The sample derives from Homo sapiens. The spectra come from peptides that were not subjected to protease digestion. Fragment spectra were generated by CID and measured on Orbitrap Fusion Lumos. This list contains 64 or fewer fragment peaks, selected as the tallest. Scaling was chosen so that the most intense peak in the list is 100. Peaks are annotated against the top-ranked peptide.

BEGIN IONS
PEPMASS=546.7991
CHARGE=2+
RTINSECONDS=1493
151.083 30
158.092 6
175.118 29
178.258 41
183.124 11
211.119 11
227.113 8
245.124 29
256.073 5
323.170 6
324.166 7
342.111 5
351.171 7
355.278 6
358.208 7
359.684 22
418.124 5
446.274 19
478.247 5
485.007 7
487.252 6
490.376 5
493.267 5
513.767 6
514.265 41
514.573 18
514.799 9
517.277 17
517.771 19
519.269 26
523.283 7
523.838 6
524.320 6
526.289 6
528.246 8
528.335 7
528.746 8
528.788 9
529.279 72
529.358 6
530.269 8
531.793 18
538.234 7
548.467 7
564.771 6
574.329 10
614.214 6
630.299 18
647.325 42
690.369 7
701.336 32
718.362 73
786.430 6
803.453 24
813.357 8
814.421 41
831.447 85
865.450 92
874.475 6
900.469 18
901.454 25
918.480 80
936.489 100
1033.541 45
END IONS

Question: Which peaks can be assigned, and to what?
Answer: [(175.12, "y1 +R"), (446.27, "y4 +ALS"), (574.33, "y5 +Q"), (865.45, "y7 +YQ"), (936.49, "y8 +A"), (519.27, "b4"), (647.33, "b5 +Q"), (324.17, "b5²⁺"), (718.36, "b6 +A"), (359.68, "b6²⁺"), (831.45, "b7 +L"), (918.48, "b8 +S"), (158.09, "y1-NH3"), (245.12, "y2-NH3"), (358.21, "y3-NH3"), (211.12, "b2-NH3"), (630.30, "b5-NH3"), (701.34, "b6-NH3"), (351.17, "b6-NH3²⁺"), (814.42, "b7-NH3"), (900.47, "b8-H2O"), (901.45, "b8-NH3"), (690.37, "a6"), (803.45, "a7")]

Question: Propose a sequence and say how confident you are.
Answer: RAYQQALSR
Certainty: very strong
Alternative assignments: none

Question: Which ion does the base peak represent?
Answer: Ion y8 is the peak at m/z 936.489: the last 8 residues (AYQQALSR), charge 1+.

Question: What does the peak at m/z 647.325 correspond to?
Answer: The signal at m/z 647.325 corresponds to b5, namely the first 5 residues (RAYQQ), charge 1+.

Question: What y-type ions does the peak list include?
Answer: y1, y4, y5, y7 and y8.

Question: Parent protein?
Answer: Perilipin-2 (PLIN2, Q99541), residues 230 to 238.